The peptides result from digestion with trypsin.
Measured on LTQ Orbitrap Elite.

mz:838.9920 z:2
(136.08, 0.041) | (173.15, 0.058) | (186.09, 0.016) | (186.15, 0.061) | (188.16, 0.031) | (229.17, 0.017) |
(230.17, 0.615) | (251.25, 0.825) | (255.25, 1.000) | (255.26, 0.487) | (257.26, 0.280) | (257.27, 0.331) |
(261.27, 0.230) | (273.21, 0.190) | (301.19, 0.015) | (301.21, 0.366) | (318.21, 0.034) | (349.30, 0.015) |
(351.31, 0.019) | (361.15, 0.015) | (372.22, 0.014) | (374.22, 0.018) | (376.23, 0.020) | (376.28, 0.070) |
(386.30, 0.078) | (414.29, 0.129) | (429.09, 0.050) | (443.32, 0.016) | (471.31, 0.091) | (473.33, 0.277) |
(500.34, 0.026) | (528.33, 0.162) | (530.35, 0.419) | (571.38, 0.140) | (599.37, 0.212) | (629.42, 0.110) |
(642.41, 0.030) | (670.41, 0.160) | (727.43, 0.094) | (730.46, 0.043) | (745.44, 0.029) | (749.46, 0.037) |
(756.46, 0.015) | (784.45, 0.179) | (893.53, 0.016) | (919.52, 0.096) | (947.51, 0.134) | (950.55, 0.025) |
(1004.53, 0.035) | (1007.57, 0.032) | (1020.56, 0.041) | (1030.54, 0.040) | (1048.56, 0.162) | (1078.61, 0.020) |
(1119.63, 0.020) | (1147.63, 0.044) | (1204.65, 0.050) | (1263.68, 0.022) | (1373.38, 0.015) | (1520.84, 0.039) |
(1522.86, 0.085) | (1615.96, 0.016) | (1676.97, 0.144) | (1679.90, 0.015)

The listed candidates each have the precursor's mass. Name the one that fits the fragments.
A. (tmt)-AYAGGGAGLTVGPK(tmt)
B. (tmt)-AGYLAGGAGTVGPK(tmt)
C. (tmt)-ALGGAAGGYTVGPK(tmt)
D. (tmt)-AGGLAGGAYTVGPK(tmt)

It's C: (tmt)-ALGGAAGGYTVGPK(tmt). b and y ions matched to peaks: 10 for A, 10 for B, 22 for C and 15 for D.

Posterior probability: 0.99
Ion assignments: 376.28 -> y(1), 473.33 -> y(2), 530.35 -> y(3), 629.42 -> y(4), 730.46 -> y(5), 893.53 -> y(6), 950.55 -> y(7), 1007.57 -> y(8), 1078.61 -> y(9), 1263.68 -> y(12), 301.21 -> b(1), 414.29 -> b(2), 471.31 -> b(3), 528.33 -> b(4), 599.37 -> b(5), 670.41 -> b(6), 727.43 -> b(7), 784.45 -> b(8), 947.51 -> b(9), 1048.56 -> b(10), 1147.63 -> b(11), 1204.65 -> b(12), 1030.54 -> b(10)-H2O, 273.21 -> a(1), 386.30 -> a(2), 443.32 -> a(3), 500.34 -> a(4), 571.38 -> a(5), 642.41 -> a(6), 756.46 -> a(8), 919.52 -> a(9), 1119.63 -> a(11), 1676.97 -> precursor, 186.09 -> int GGA, 136.08 -> Imm-Y, 230.17 -> intact tag